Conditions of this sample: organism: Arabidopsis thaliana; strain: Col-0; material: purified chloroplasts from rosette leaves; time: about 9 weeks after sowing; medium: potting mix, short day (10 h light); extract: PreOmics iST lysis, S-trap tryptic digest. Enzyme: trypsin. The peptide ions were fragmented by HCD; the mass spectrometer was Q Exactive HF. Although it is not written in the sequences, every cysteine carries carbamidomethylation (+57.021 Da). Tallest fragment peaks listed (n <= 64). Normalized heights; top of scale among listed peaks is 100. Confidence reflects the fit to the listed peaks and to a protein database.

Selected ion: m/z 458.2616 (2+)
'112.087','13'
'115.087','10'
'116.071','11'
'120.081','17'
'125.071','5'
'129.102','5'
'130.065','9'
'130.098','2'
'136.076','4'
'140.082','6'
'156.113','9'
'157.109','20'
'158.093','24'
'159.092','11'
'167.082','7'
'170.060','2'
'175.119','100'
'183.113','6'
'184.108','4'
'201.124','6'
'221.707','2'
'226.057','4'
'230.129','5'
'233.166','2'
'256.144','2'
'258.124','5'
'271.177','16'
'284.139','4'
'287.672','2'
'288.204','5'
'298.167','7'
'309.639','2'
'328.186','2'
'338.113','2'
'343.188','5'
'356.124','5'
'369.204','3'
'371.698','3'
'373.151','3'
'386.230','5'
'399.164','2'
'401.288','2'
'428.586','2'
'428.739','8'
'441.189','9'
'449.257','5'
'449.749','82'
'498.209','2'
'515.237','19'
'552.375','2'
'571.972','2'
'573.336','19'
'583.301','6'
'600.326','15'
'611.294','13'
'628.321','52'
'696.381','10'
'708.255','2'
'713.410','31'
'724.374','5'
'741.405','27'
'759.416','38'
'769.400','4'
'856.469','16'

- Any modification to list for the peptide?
  None to report.

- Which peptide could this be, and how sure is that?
  RWDGLLR
P(correct): 99%

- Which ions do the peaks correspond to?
  y1 = 175.119 | prec-NH3^2 = 449.749 | b5 = 628.321 | y6 = 759.416 | a6 = 713.410 | b6 = 741.405 | y1-NH3 = 158.093 | y1-H2O = 157.109 | y5 = 573.336 | b4 = 515.237 | y2-NH3 = 271.177 | a5 = 600.326 | imm. R-NH3 = 112.087 | b5-NH3 = 611.294 | imm. W = 159.092 | b3-NH3 = 441.189 | y2 = 288.204 | prec-H2O^2 = 449.257 | b4^2 = 258.124 | b2 = 343.188 | b6-NH3 = 724.374 | y6-NH3^2 = 371.698 | y3 = 401.288 | b4-NH3 = 498.209